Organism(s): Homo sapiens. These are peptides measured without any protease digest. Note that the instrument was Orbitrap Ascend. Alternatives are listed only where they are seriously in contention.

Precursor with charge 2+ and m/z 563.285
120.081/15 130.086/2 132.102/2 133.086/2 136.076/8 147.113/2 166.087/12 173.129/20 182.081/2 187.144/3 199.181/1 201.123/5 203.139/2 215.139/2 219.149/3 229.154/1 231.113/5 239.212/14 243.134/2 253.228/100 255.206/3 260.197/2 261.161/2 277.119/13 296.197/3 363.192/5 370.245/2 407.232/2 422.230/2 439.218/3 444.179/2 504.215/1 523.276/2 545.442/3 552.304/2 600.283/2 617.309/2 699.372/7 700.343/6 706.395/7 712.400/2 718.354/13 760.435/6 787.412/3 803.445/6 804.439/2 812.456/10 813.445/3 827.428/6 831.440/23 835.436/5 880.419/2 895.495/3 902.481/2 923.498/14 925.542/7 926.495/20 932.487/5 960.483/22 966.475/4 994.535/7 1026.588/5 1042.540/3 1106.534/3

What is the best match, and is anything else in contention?
SMRELTIEF (99%)

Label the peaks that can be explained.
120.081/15[F immonium] 130.086/2[n/a] 132.102/2[n/a] 133.086/2[n/a] 136.076/8[n/a] 147.113/2[n/a] 166.087/12[y1] 173.129/20[n/a] 182.081/2[n/a] 187.144/3[n/a] 199.181/1[n/a] 201.123/5[n/a] 203.139/2[n/a] 215.139/2[n/a] 219.149/3[n/a] 229.154/1[n/a] 231.113/5[n/a] 239.212/14[n/a] 243.134/2[n/a] 253.228/100[n/a] 255.206/3[n/a] 260.197/2[n/a] 261.161/2[n/a] 277.119/13[y2-18] 296.197/3[n/a] 363.192/5[n/a] 370.245/2[n/a] 407.232/2[n/a] 422.230/2[n/a] 439.218/3[n/a] 444.179/2[n/a] 504.215/1[n/a] 523.276/2[n/a] 545.442/3[n/a] 552.304/2[n/a] 600.283/2[b5-17] 617.309/2[b5] 699.372/7[n/a] 700.343/6[b6-18] 706.395/7[n/a] 712.400/2[n/a] 718.354/13[b6] 760.435/6[n/a] 787.412/3[n/a] 803.445/6[a7] 804.439/2[n/a] 812.456/10[n/a] 813.445/3[n/a] 827.428/6[n/a] 831.440/23[b7] 835.436/5[n/a] 880.419/2[n/a] 895.495/3[n/a] 902.481/2[n/a] 923.498/14[n/a] 925.542/7[n/a] 926.495/20[n/a] 932.487/5[a8] 960.483/22[b8] 966.475/4[n/a] 994.535/7[n/a] 1026.588/5[n/a] 1042.540/3[n/a] 1106.534/3[n/a]
Probably mixed in: VTIIFIYEK (2+), giving y1 147.113, b2 201.123, y3 439.218, y4 552.304, y5 699.372, y6 812.456, y7 925.542, y8 1026.588